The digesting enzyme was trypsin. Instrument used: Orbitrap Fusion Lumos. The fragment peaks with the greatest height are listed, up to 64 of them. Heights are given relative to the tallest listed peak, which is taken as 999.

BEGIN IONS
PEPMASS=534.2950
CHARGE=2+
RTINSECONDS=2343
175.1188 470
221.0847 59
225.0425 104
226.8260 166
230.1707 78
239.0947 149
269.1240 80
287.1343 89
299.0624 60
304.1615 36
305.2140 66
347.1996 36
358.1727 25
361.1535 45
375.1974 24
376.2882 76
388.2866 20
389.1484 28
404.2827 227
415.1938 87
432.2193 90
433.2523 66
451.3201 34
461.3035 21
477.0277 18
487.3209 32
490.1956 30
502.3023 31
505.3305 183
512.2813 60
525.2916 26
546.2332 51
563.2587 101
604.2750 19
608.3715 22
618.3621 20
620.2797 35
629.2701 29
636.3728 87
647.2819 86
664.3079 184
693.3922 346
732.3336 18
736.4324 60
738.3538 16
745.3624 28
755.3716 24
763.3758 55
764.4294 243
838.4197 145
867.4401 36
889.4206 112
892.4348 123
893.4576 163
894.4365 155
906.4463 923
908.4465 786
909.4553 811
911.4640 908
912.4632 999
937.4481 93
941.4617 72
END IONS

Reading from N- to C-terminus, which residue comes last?
It is arginine (R).

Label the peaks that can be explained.
y1 +R 175.1188
y2 +E 304.1615
y3 +A 375.1974
y4 +G 432.2193
y5 +M 563.2587
y6 +T 664.3079
b1 +[TMTpro]-V 404.2827
b2 +T 505.3305
b3 +M 636.3728
b4 +G 693.3922
b5 +A 764.4294
y2-NH3 287.1343
y3-NH3 358.1727
y4-NH3 415.1938
y5-NH3 546.2332
y6-NH3 647.2819
b2-H2O 487.3209
b3-H2O 618.3621
a1 376.2882
a3 608.3715
a5 736.4324
precursor-H2O++ 525.2916
TMGA internal 361.1535
MGAE internal 389.1484
intact tag 305.2140

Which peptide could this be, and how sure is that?
[TMTpro]-VTMGAER - almost certain

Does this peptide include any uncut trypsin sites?
None were missed.